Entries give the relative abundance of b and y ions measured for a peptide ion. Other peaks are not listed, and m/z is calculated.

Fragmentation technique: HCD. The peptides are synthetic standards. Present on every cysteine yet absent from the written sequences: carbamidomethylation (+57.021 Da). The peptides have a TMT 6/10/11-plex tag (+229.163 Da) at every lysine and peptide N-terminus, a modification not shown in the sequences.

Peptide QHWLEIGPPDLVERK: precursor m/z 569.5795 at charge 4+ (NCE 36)
248.147 7 b2(2+)
266.692 3 y2(2+)
341.187 49 b3(2+)
358.229 19 b1
376.276 26 y1
380.748 1 y4(2+)
394.906 8 y8(3+)
397.729 24 b4(2+)
437.290 32 y5(2+)
462.250 38 b5(2+)
494.803 3 y6(2+)
495.288 100 b2
518.792 2 b6(2+)
532.377 3 y2
543.329 21 y7(2+)
547.303 3 b7(2+)
591.856 43 y8(2+)
620.367 88 y9(2+)
661.419 1 y3
676.909 47 y10(2+)
681.367 13 b3
741.430 47 y11(2+)
794.451 7 b4
797.972 25 y12(2+)
873.572 2 y5
923.494 11 b5
988.599 2 y6
1036.578 1 b6
1085.652 9 y7
1093.599 2 b7
1182.704 2 y8
1239.726 3 y9

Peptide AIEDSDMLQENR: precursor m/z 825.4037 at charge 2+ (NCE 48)
175.119 49 y1
289.162 40 y2
301.207 100 b1
414.291 28 b2
418.204 6 y3
543.334 18 b3
546.263 4 y4
658.361 28 b4
745.393 7 b5
790.388 19 y6
860.420 59 b6
991.460 6 b7
992.447 6 y8

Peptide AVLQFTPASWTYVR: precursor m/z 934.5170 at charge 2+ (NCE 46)
175.119 31 y1
274.187 4 y2
301.207 100 b1
400.276 59 b2
437.251 5 y3
513.360 35 b3
538.298 3 y4
641.418 32 b4
724.378 3 y5
788.487 11 b5
811.410 2 y6
882.447 1 y7
889.534 8 b6
979.500 7 y8
1080.547 2 y9
1227.616 2 y10

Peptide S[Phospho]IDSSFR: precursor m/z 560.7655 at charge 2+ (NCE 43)
175.119 81 y1
322.187 11 y2
397.169 11 b1
409.219 7 y3
496.251 100 y4
611.278 12 y5
625.280 6 b3
712.312 1 b4
724.362 6 y6

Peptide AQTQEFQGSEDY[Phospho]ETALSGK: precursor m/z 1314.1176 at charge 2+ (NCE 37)
301.207 58 b1
376.276 61 y1
429.266 65 b2
433.297 63 y2
520.329 100 y3
530.314 35 b3
633.413 46 y4
658.372 50 b4
704.450 32 y5
787.415 80 b5
805.498 31 y6
934.483 46 b6
1062.542 40 b7
1119.563 8 b8
1177.570 18 y8
1206.595 11 b9
1292.597 9 y9
1450.665 19 b11
1565.693 13 y12

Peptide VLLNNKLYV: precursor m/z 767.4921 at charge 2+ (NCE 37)
281.150 4 y2
329.239 97 b1
394.234 9 y3
442.323 77 b2
555.407 38 b3
570.879 100 b6(2+)
627.421 80 b7(2+)
669.450 24 b4
708.953 51 b8(2+)
751.492 15 y4
783.493 17 b5
865.534 17 y5
979.577 30 y6
1092.661 27 y7
1205.745 38 y8

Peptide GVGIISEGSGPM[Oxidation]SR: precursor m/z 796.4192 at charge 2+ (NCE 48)
175.119 66 y1
262.151 29 y2
287.192 84 b1
386.260 43 b2
443.282 100 b3
556.366 67 b4
669.450 22 b5
756.482 10 b6
885.524 5 b7
942.546 4 b8
1029.578 2 b9
1086.599 2 b10

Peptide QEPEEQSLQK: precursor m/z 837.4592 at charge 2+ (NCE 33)
358.229 52 b1
376.276 39 y1
487.271 100 b2
504.334 23 y2
584.324 3 b3
594.327 2 y8(2+)
617.418 10 y3
704.450 14 y4
713.367 9 b4
832.509 12 y5
842.409 11 b5
961.552 7 y6
970.468 5 b6
1057.500 4 b7
1090.594 1 y7
1170.584 6 b8
1187.647 29 y8
1298.643 6 b9
1316.690 9 y9

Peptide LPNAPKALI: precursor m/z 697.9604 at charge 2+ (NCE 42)
343.254 100 b1
440.307 2 b2
526.837 3 y8(2+)
540.352 13 b6(2+)
554.350 17 b3
575.871 12 b7(2+)
625.387 17 b4
632.413 5 b8(2+)
673.481 5 y4
770.534 66 y5
841.571 19 y6
955.614 7 y7
1052.667 45 y8

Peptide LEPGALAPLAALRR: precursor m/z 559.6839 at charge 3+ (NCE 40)
175.119 47 y1
258.174 2 y4(2+)
293.693 4 y5(2+)
331.220 2 y2
343.254 18 b1
350.235 3 y6(2+)
398.761 53 y7(2+)
434.280 13 y8(2+)
444.304 12 y3
472.297 54 b2
490.822 2 y9(2+)
515.341 7 y4
526.340 5 y10(2+)
554.851 1 y11(2+)
569.350 19 b3
586.378 14 y5
603.378 24 y12(2+)
626.371 46 b4
667.899 3 y13(2+)
697.408 100 b5
699.462 8 y6
751.966 3 b13(2+)
796.515 27 y7
810.492 29 b6
867.552 6 y8
881.529 19 b7
980.636 2 y9
1091.666 1 b9
1205.748 2 y12